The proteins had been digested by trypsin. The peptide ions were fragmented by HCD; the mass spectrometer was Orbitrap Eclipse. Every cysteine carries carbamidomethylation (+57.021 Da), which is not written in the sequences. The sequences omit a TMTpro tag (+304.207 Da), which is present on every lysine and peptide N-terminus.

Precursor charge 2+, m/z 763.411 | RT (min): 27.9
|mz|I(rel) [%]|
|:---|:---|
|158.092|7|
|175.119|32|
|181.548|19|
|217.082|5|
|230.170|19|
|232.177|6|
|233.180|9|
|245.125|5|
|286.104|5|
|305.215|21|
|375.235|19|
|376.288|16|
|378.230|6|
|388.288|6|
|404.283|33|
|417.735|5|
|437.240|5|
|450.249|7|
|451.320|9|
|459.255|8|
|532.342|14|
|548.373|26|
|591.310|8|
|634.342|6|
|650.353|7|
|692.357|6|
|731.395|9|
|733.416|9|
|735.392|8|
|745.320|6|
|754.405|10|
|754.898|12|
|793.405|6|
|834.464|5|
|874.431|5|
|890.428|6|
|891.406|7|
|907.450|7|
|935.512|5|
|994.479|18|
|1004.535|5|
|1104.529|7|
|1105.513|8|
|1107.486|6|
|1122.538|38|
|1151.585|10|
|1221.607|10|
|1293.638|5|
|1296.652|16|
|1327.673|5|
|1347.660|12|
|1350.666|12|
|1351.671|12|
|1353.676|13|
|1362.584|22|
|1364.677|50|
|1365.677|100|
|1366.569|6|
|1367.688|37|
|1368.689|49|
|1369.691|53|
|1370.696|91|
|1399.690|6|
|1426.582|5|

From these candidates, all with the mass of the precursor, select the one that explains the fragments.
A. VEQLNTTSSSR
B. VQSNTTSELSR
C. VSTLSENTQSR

VQSNTTSELSR, listed as B. Matches (b and y ions) = 3 for A, 14 for B and 3 for C.

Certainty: confident
Peak annotations:
158.092: y(1)-NH3
175.119: y(1)
245.125: y(2)-NH3
305.215: tag ion
375.235: y(3)
376.288: a(1)
404.283: b(1)
532.342: b(2)
591.310: y(5)
692.357: y(6)
733.416: b(4)
754.405: parent-H2O++
754.898: parent-NH3++
793.405: y(7)
834.464: b(5)
890.428: y(8)-NH3
907.450: y(8)
935.512: b(6)
994.479: y(9)
1004.535: b(7)-H2O
1104.529: y(10)-H2O
1105.513: y(10)-NH3
1122.538: y(10)
1151.585: b(8)